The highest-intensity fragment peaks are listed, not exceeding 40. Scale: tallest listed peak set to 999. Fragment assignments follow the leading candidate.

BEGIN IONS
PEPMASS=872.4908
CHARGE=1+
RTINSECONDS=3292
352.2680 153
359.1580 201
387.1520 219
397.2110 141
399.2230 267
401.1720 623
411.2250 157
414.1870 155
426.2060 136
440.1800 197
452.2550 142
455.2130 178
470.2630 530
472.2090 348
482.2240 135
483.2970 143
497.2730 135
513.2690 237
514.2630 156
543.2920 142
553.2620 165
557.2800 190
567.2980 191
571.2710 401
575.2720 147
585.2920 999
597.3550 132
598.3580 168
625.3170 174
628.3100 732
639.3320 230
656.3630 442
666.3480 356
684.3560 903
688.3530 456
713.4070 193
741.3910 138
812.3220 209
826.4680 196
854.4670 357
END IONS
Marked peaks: 575.2720 = y6, 688.3530 = y7, 470.2630 = b5, 585.2920 = b6, 684.3560 = b7, 741.3910 = b8, 452.2550 = b5-H2O, 666.3480 = b7-H2O, 656.3630 = a7, 854.4670 = prec-H2O, 387.1520 = int(GDDV), 399.2230 = int(LIGD), 401.1720 = int(IGDD)
Proposed sequence: ALIGDDVGL
How sure: 99%
PTMs: none
Molecular formula: C38H65N9O14
Calculated mass: 871.4651 Da
Mass error: +21.1 ppm
Intensity explained: 50%
Protein's organism: Homo sapiens
Neutral mass: 871.484 Da
Residues the ladder does not order: A1-L2, G4-D5

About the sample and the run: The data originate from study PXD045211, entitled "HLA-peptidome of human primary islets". Sample from Homo sapiens. Conditions of this sample: material: pancreatic islets; clinical group: non-diabetic donor; treatment: none (untreated); extract: HLA class I-bound peptides (W6/32 immunoprecipitation). The peptides were analyzed without enzymatic digestion. Data acquired on timsTOF SCP.